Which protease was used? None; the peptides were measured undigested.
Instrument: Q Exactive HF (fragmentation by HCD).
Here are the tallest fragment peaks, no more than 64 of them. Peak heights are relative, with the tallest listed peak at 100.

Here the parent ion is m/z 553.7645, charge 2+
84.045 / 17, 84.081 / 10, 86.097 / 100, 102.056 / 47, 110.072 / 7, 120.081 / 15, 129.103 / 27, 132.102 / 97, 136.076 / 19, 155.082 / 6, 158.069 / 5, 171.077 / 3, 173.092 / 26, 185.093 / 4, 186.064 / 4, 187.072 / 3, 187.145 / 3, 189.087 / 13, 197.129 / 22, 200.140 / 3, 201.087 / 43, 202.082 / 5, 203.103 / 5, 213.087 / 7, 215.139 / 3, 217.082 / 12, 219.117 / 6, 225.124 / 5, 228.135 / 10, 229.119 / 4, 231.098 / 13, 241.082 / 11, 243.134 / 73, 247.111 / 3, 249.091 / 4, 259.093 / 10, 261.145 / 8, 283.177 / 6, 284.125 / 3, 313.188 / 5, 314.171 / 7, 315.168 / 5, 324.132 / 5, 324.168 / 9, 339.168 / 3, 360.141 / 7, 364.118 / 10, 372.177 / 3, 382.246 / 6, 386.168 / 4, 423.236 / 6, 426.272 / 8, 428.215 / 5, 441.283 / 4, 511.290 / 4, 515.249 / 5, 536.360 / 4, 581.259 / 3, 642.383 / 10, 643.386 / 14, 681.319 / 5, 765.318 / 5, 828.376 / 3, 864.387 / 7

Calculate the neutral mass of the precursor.
Take the m/z, subtract 1.00728, multiply what remains by 2, and you get 1105.514 Da.

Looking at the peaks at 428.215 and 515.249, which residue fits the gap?
It works out to 87.034, which fits serine (S) (residue mass 87.032).

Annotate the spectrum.
y1 = 132.102; y2 = 261.145; b2 = 201.087; b3 = 314.171; b4 = 428.215; b5 = 515.249; y2-18 = 243.134; y3-18 = 372.177; b8-18 = 828.376; a2 = 173.092; internal ST-18 = 171.077; internal TT-18 = 185.093; internal ST = 189.087; internal LN-28 = 200.140; internal NS = 202.082; internal TT = 203.103; internal TE-18 = 213.087; internal LN = 228.135; internal TE = 231.098; internal EE-18 = 241.082; internal EE = 259.093; internal LNS = 315.168; internal TEE = 360.141; imm. E-18 = 84.045; imm. L/I = 86.097; imm. E = 102.056

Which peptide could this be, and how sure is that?
AELNSTTEEL
Confidence: near certain, 99%
Not ruled out: none found